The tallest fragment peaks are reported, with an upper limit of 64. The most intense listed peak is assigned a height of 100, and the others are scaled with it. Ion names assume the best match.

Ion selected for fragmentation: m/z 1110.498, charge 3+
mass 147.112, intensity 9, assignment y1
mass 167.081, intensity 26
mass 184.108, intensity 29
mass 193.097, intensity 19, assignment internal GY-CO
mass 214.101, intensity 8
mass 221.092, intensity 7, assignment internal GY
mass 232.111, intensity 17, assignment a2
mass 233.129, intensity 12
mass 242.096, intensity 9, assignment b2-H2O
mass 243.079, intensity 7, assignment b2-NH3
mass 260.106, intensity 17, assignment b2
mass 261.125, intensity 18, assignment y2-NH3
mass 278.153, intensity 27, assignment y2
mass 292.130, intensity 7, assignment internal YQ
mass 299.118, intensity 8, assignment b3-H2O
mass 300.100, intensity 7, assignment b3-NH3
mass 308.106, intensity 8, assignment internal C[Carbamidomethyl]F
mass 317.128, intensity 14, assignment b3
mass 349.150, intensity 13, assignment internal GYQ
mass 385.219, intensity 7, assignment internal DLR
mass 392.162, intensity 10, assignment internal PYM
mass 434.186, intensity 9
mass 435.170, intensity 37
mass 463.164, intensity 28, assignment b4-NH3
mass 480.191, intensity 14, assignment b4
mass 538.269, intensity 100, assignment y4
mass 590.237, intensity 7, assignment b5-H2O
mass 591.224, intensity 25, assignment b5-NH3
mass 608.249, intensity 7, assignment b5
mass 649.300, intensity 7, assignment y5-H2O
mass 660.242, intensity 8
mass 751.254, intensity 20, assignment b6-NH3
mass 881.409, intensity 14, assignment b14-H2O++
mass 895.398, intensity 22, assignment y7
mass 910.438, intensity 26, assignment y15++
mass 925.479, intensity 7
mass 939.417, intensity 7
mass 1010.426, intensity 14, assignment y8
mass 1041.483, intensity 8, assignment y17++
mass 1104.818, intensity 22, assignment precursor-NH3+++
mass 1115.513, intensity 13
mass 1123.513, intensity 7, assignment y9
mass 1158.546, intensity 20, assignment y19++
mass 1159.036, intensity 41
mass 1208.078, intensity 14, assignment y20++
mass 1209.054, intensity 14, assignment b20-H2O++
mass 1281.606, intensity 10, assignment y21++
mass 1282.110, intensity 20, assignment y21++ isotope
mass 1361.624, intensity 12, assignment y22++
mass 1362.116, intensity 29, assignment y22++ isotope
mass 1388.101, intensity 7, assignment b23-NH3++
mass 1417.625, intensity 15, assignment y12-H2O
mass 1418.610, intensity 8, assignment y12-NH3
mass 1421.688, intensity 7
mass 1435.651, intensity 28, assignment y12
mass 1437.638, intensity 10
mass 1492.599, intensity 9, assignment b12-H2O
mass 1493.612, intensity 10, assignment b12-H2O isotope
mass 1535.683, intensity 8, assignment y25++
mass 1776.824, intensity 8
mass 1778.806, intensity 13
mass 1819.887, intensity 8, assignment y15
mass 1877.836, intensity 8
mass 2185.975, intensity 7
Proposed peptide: QMGYQC[Carbamidomethyl]FVSFFDLRDPSQIDNNEPYMK
Confidence: 99%
Elemental formula: C147H213N37O46S3 | Matched intensity: 75% | Bond coverage: 16 of 26 | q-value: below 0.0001 | Measured neutral mass: 3328.472 Da | Order not shown by the fragments: Q1-M2, S9-F10, F11-D12, L13-D15, P16-Q18, N21-E23, P24-Y25

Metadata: Sampled organism(s): Homo sapiens. Experimental condition: material: primary meningeal cells; extract: tryptic digest, total proteome. Cleavage enzyme: trypsin. The data come from Q Exactive HF.